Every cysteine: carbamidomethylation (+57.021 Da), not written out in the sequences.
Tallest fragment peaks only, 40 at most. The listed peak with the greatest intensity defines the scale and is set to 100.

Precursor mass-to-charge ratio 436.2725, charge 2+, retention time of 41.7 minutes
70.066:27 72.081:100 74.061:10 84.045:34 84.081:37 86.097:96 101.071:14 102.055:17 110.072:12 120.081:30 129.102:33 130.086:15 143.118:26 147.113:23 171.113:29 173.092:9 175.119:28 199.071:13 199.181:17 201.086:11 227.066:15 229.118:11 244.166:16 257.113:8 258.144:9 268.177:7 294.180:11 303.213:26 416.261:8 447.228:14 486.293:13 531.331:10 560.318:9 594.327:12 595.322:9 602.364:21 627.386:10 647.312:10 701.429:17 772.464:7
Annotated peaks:
- y1, 175.119
- y2, 303.213
- y4, 531.331
- y5, 602.364
- y6, 701.429
- y7, 772.464
- b2, 171.113
- a2, 143.118
- LD internal, 229.118
- immonium V, 72.081
- immonium K-NH3, 84.081
- immonium L/I, 86.097
Top hit: VAVALDKR - 0.99
PTMs: none | Molecular formula: C38H70N12O11 | Monoisotopic mass: 870.5287 Da | Precursor error: +2.0 ppm | Explained intensity: 50% | Bonds covered: 6 of 7

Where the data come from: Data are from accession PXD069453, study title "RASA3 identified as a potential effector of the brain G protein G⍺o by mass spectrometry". Taxonomy: Mus musculus. Conditions of this sample: material: whole brain lysate immunoprecipitate; treatment: control IgG IP; extract: gel plug in-gel tryptic digest. The digesting enzyme was trypsin. Mass spectrometer Q Exactive Plus, fragmentation HCD.